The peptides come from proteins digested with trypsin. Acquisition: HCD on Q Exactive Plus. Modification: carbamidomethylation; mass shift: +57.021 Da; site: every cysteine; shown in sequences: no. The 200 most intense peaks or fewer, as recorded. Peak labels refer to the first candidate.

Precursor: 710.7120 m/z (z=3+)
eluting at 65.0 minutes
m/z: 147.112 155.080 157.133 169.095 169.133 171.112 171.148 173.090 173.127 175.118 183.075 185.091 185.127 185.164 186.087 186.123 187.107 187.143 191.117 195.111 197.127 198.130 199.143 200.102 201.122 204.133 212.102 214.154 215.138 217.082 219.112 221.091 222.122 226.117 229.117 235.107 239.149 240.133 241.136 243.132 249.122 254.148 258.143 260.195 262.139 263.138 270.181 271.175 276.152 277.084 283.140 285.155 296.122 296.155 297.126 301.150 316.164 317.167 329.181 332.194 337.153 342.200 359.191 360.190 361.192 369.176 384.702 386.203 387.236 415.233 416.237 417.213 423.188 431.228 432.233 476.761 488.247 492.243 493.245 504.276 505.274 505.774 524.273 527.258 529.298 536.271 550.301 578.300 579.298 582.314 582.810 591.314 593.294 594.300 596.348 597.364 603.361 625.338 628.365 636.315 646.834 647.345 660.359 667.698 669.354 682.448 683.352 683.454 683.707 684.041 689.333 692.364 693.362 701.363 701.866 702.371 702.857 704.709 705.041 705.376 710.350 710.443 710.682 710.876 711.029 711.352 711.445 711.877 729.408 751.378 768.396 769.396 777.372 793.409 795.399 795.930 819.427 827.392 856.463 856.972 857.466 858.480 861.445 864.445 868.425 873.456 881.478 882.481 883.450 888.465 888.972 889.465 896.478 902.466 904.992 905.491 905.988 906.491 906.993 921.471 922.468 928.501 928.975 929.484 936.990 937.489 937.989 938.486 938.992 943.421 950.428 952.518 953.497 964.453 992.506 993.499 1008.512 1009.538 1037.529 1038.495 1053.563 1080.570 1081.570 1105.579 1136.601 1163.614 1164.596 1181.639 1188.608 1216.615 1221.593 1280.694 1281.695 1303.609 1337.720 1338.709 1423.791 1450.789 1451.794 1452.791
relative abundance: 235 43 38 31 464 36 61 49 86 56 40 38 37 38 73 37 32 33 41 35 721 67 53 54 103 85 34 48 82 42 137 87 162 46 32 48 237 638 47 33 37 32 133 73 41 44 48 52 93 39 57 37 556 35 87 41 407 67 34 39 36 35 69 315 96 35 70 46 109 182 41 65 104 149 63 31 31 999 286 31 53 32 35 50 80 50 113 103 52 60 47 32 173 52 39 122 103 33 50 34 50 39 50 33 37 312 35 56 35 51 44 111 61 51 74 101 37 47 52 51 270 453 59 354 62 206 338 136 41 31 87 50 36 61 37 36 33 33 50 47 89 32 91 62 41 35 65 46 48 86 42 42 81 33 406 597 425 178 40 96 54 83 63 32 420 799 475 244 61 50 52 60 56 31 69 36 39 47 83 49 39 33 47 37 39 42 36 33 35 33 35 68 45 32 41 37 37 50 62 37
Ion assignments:
m/z 147.112: y_1 +K
m/z 276.152: y_2 +E
m/z 423.188: y_3 +M(+15.99)
m/z 536.271: y_4 +I
m/z 593.294: y_5 +G
m/z 692.364: y_6 +V
m/z 793.409: y_7 +T
m/z 864.445: y_8 +A
m/z 921.471: y_9 +G
m/z 992.506: y_10 +A
m/z 1105.579: y_11 +L
m/z 795.930: y_15(2+)
m/z 888.465: y_17(2+) +GQ
m/z 936.990: y_18(2+) +P
m/z 667.698: y_19(3+) +K
m/z 258.143: b_2 +Q(+0.98)K
m/z 1337.720: b_13
m/z 669.354: b_13(2+)
m/z 359.191: y_3-CH4SO
m/z 529.298: y_5-CH4SO
m/z 628.365: y_6-CH4SO
m/z 729.408: y_7-CH4SO
m/z 857.466: y_9-CH4SO
m/z 928.501: y_10-CH4SO
m/z 488.247: y_10-NH3(2+)
m/z 1216.615: y_12-H2O
m/z 856.463: y_17-CH4SO(2+)
m/z 904.992: y_18-CH4SO(2+)
m/z 240.133: b_2-H2O
m/z 169.095: b_3-H2O(2+)
m/z 1008.512: b_9-NH3
m/z 660.359: b_13-H2O(2+)
m/z 704.709: p-H2O(3+)
m/z 241.136: b_2-H2O+i
m/z 594.300: y_5+i
m/z 693.362: y_6+i
m/z 705.041: p-H2O(3+)+i
m/z 705.376: p-H2O(3+)+2i
m/z 856.972: y_17-CH4SO(2+)+i
m/z 888.972: y_17(2+)+i
m/z 905.491: y_18-CH4SO(2+)+i
m/z 905.988: y_18-CH4SO(2+)+2i
m/z 906.491: y_18-CH4SO(2+)+3i
m/z 922.468: y_9+i
m/z 937.489: y_18(2+)+i
m/z 937.989: y_18(2+)+2i
m/z 938.486: y_18(2+)+3i
Likeliest peptide: Q(+0.98)KPGQSRLELAGATVGIM(+15.99)EK
Certainty: toss-up, 50%
Runners-up: QKPGQSRLELAGATVGIM(+15.99)EK isolated at M+1 - long shot, 20%; QKPGQ(+0.98)SRLELAGATVGIM(+15.99)EK - long shot, 20%